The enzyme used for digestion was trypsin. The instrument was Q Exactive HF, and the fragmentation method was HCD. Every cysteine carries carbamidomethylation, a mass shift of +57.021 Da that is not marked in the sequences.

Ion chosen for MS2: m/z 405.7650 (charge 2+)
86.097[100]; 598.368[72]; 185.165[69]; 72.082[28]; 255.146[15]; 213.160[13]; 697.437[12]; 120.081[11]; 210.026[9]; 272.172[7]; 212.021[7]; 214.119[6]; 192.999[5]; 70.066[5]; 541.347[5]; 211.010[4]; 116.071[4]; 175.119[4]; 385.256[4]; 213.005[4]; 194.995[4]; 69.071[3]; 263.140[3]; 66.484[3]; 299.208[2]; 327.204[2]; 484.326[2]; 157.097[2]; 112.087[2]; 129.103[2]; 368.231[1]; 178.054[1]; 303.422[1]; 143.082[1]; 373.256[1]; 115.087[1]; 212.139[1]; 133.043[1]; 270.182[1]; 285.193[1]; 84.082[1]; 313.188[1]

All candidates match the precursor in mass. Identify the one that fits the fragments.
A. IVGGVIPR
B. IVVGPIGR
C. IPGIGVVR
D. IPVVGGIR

A.

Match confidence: 0.99
Peaks accounted for: 175.12 = y1 | 272.17 = y2 | 385.26 = y3 | 484.33 = y4 | 541.35 = y5 | 598.37 = y6 | 697.44 = y7 | 213.16 = b2 | 270.18 = b3 | 327.20 = b4 | 255.15 = y2-NH3 | 368.23 = y3-NH3 | 185.17 = a2 | 299.21 = a4 | 129.10 = internal VG-CO | 157.10 = internal VG | 214.12 = internal VGG | 313.19 = internal VGGV | 70.07 = immonium P | 72.08 = immonium V | 86.10 = immonium L/I | 112.09 = immonium R-NH3